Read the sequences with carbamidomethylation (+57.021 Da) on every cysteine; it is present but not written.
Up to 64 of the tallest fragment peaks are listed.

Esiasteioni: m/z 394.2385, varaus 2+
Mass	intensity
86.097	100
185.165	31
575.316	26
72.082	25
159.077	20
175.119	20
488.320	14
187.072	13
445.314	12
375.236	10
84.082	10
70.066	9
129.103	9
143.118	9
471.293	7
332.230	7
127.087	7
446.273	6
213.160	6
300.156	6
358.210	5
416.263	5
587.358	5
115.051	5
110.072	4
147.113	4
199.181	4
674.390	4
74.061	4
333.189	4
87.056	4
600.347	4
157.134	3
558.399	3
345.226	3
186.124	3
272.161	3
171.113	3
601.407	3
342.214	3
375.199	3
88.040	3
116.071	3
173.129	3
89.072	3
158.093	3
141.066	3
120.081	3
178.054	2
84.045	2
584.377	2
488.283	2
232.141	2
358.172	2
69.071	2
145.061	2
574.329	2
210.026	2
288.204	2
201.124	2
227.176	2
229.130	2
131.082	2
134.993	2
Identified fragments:
84.08 imm(K-NH3)
86.10 imm(L/I)
88.04 a1
129.10 y1-H2O
147.11 y1
159.08 a2
187.07 b2
272.16 a3
300.16 b3
342.21 internal-LGK[Carbamyl]
358.21 y3-NH3
375.24 y3
471.29 y4-NH3
488.32 y4
584.38 y5-NH3
601.41 y5
Proposed sequence: DAILGK[Carbamyl]K, probability 0.70
Neutral mass: 786.462 Da

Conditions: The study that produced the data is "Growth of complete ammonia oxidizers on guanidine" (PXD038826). organism=Candidatus Nitrospira inopinata. Proteomics of the comammox bacterium Nitrospira inopinata grown on guanidine or ammonium as sole substrate. The design compares protein expression between the two substrate treatments, with replicate cultures. The proteins underwent trypsin digestion. MS2 spectra: HCD, acquired on Q Exactive HF.